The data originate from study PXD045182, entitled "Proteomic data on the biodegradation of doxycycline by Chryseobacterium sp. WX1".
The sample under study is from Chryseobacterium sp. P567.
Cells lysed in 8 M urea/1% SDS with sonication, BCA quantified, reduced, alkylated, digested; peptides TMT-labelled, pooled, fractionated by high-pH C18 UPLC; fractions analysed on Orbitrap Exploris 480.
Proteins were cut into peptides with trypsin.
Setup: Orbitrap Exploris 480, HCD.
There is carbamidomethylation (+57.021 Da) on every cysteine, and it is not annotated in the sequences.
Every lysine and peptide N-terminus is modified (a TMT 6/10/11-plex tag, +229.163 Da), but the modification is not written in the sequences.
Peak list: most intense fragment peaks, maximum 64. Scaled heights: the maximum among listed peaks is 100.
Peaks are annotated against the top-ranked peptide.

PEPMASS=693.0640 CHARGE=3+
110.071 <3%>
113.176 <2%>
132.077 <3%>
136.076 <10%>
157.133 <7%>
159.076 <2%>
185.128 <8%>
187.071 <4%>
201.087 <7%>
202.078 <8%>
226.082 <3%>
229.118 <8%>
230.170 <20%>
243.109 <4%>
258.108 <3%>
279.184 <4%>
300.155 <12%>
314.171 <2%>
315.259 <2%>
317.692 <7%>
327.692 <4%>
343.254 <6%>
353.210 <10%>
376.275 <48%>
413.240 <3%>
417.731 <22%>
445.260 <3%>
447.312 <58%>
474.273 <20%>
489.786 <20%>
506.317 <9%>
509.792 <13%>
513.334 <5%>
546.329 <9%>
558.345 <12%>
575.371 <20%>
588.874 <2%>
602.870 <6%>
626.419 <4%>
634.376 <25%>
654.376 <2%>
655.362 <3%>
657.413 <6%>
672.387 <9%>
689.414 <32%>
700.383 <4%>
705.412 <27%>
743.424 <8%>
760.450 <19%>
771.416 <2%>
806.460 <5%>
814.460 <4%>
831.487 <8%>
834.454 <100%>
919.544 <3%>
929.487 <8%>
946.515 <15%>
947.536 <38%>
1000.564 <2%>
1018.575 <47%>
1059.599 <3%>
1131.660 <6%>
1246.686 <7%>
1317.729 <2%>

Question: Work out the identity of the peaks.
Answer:
| m/z | ion |
|---|---|
| 136.076 | Imm-Y |
| 157.133 | int(LA-CO) |
| 159.076 | int(DA-CO) |
| 185.128 | int(LA) |
| 187.071 | int(DA) |
| 201.087 | int(AE) |
| 229.118 | int(ID) |
| 230.170 | whole tag |
| 243.109 | int(NQ) |
| 258.108 | int(DAA) |
| 300.155 | int(AID) |
| 314.171 | int(AEL) |
| 315.259 | a1 |
| 343.254 | b1 |
| 376.275 | y1 |
| 413.240 | int(LAID) |
| 447.312 | y2 |
| 506.317 | b2 |
| 558.345 | y3-NH3 |
| 575.371 | y3 |
| 634.376 | b3 |
| 672.387 | y4-NH3 |
| 689.414 | y4 |
| 705.412 | b4 |
| 743.424 | y5-NH3 |
| 760.450 | y5 |
| 806.460 | a5 |
| 814.460 | y6-NH3 |
| 831.487 | y6 |
| 834.454 | b5 |
| 919.544 | a6 |
| 929.487 | y7-NH3 |
| 946.515 | y7 |
| 947.536 | b6 |
| 1000.564 | b7-H2O |
| 1018.575 | b7 |
| 1059.599 | y8 |
| 1131.660 | b8 |
| 1246.686 | b9 |
| 1317.729 | b10 |

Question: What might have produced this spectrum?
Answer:
1. LYQAELAIDAANQAK (firm)

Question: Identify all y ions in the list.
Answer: y1, y2, y3, y4, y5, y6, y7 and y8.

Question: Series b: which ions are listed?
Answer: b1, b2, b3, b4, b5, b6, b7, b8, b9 and b10.

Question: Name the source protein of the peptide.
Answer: T9SS type A sorting domain-containing protein (EU348_05830, A0A411DK38, Chryseobacterium indologenes), residues 204 to 218.